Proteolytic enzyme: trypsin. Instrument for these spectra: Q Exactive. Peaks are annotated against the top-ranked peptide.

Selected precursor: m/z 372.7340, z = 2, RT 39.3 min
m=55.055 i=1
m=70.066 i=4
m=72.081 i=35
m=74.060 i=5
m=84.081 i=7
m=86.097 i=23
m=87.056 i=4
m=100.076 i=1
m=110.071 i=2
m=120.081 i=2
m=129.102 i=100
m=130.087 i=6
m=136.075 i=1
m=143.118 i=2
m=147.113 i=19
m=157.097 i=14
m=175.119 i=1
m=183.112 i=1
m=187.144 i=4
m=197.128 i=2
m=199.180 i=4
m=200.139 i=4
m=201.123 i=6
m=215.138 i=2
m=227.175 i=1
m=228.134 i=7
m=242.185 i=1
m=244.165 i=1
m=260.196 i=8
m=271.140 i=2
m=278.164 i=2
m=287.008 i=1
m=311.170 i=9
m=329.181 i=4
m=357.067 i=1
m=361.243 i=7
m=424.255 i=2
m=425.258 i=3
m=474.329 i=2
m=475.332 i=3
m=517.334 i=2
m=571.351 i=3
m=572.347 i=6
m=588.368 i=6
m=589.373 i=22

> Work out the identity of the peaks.
147.113: y1 +K
260.196: y2 +I
361.243: y3 +T
474.329: y4 +L
588.368: y5 +N
157.097: b2 +GV
271.140: b3 +N
130.087: y1-NH3
242.185: y2-H2O
129.102: a2
187.144: internal LT-CO
197.128: internal LT-H2O
200.139: internal NL-CO
215.138: internal LT
228.134: internal NL
311.170: internal NLT-H2O
329.181: internal NLT
72.081: imm V
74.060: imm T
84.081: imm K-NH3
86.097: imm L/I
87.056: imm N

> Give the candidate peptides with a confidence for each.
GVNLTIK (almost certain)

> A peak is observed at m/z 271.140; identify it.
That's b3 at m/z 271.140, in other words the first 3 residues (GVN), charge 1+.

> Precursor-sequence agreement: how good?
Referenced to the computed m/z of 372.7343, the error is -0.9 ppm.